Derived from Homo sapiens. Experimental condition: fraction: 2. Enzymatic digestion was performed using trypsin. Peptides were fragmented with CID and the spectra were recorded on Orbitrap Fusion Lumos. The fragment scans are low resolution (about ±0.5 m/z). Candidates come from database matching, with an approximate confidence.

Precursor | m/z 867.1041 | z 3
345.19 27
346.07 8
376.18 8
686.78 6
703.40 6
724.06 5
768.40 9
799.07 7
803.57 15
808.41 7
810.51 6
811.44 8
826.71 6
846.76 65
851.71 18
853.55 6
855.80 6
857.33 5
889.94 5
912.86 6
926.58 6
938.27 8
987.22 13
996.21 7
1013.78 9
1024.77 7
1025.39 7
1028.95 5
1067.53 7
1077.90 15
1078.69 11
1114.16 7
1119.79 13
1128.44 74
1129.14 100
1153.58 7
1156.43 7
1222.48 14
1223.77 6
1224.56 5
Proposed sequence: (+229.16)-DPGERFPLSFASAEYQEALSR (fairly high, 90%)
Elemental formula: C113[13C]4H176N29[15N]O37 | Precursor error: -0.5 ppm | Backbone bonds with an ion: 4 of 20 | Source protein: N-acetylgalactosamine-6-sulfatase (GALNS, P34059) | Protein's organism: Homo sapiens | Neutral mass: 2598.290 Da
Interpreted peaks:
345.19 b1+
703.40 y6+
724.06 b11++
1077.90 b17++
1128.44 y20++
1153.58 y10+